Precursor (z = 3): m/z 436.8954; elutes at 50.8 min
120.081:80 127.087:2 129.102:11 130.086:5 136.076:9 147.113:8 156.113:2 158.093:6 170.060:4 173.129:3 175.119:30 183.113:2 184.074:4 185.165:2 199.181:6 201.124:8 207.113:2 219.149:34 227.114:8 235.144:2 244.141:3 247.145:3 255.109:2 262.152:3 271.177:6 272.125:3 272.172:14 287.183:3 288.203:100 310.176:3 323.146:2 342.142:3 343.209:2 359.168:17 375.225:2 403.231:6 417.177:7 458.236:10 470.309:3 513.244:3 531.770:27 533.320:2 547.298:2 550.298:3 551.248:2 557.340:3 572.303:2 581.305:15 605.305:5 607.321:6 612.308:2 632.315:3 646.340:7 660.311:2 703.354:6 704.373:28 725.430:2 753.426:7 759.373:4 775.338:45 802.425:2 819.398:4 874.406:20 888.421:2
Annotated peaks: 288.203 -> y2; 120.081 -> imm(F); 219.149 -> a2; 175.119 -> y1; 704.373 -> y6; 531.770 -> y9 2+; 359.168 -> internal SRD; 581.305 -> y10 2+; 458.236 -> internal VSRD; 417.177 -> internal DPGF; 403.231 -> y3; 607.321 -> y5; 271.177 -> y2-NH3; 158.093 -> y1-NH3; 605.305 -> b5; 759.373 -> b7; 819.398 -> y7; 550.298 -> y4; 244.141 -> internal SR; 247.145 -> b2; 343.209 -> internal VSR; 572.303 -> y10-H2O 2+
Potential peptides: {"FVSRDPGFDLR": "99%"}
Modifications: none; Elemental formula: C59H89N17O17; Calculated monoisotopic mass: 1307.6622 Da; Precursor error: +1.6 ppm; Bonds covered: 9 of 10; Species: Homo sapiens; Neutral mass: 1307.664 Da

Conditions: Sample from Homo sapiens. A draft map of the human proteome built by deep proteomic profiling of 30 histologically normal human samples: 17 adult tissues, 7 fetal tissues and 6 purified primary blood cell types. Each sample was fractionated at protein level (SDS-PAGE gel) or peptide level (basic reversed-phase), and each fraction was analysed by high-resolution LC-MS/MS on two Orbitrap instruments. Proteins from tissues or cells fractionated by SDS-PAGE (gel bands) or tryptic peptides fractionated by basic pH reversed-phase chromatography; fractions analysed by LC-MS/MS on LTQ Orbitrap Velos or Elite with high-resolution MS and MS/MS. Conditions of this sample: clinical group: histologically normal; time: fetal; material: liver; extract: basic reversed-phase peptide fractionation; method: basic reversed-phase fractionation, LTQ Orbitrap Elite; fraction: 12. Tandem mass spectra were obtained by HCD.